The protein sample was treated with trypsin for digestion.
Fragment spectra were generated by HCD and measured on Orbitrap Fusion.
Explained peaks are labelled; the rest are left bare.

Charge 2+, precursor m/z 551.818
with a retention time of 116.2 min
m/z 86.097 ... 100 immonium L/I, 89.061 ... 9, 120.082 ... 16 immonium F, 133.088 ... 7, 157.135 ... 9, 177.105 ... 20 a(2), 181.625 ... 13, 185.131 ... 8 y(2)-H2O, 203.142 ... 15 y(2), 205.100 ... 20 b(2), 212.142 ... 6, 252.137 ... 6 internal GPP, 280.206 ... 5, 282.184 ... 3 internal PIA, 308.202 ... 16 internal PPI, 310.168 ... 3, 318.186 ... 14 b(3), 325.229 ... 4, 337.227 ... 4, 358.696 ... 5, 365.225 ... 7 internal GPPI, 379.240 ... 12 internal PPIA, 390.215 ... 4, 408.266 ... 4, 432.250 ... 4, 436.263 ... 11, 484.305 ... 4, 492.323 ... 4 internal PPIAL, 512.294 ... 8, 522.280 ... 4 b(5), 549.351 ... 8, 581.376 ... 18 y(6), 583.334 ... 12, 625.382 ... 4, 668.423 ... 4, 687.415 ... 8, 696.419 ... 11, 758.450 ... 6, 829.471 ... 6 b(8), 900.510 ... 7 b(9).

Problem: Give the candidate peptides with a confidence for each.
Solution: GFIFGPPIALA - highly likely, 95%

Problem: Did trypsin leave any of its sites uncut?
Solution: None.

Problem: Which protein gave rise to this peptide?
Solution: Adenine phosphoribosyltransferase 1, chloroplastic (APT1, P31166), residues 130 to 140 (shared; other genes: 8).